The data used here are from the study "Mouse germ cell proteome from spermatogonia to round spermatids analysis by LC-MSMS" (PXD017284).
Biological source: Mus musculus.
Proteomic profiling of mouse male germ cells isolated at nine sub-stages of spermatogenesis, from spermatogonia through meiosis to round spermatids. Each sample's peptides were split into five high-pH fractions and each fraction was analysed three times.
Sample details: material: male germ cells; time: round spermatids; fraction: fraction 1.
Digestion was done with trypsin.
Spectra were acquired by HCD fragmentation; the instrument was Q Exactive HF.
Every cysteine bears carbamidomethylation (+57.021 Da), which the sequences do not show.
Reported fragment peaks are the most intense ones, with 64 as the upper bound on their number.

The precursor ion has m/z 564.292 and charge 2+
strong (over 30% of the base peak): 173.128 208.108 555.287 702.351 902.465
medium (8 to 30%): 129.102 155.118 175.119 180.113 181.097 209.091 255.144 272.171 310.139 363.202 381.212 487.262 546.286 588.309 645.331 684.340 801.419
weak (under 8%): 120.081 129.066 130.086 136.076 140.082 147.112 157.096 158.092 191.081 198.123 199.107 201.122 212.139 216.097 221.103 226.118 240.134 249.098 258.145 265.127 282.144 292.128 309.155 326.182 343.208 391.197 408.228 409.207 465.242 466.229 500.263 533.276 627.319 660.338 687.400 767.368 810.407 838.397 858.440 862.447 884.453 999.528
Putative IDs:
* QPTVGGTGSAPR (99%)
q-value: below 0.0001
Neutral mass: 1126.569 Da
Order not shown by the fragments: G8-S9
Identified fragments:
| m/z | ion |
|---|---|
| 129.102 | internal VG-CO |
| 157.096 | internal VG |
| 158.092 | y1-NH3 |
| 173.128 | internal TV-CO |
| 175.119 | y1 |
| 181.097 | internal PT-H2O |
| 198.123 | a2 |
| 199.107 | internal PT |
| 201.122 | internal TV |
| 208.108 | b2-H2O |
| 209.091 | b2-NH3 |
| 216.097 | internal GGT |
| 226.118 | b2 |
| 240.134 | internal TVG-H2O |
| 255.144 | y2-NH3 |
| 258.145 | internal TVG |
| 272.171 | y2 |
| 309.155 | b3-H2O |
| 310.139 | b3-NH3 |
| 326.182 | y3-NH3 |
| 343.208 | y3 |
| 408.228 | b4-H2O |
| 409.207 | b4-NH3 |
| 465.242 | b5-H2O |
| 466.229 | b5-NH3 |
| 487.262 | y5 |
| 500.263 | y11++ |
| 555.287 | precursor-H2O++ |
| 588.309 | y6 |
| 627.319 | y7-H2O |
| 645.331 | y7 |
| 684.340 | y8-H2O |
| 702.351 | y8 |
| 767.368 | b9-H2O |
| 801.419 | y9 |
| 838.397 | b10-H2O |
| 884.453 | y10-H2O |
| 902.465 | y10 |
| 999.528 | y11 |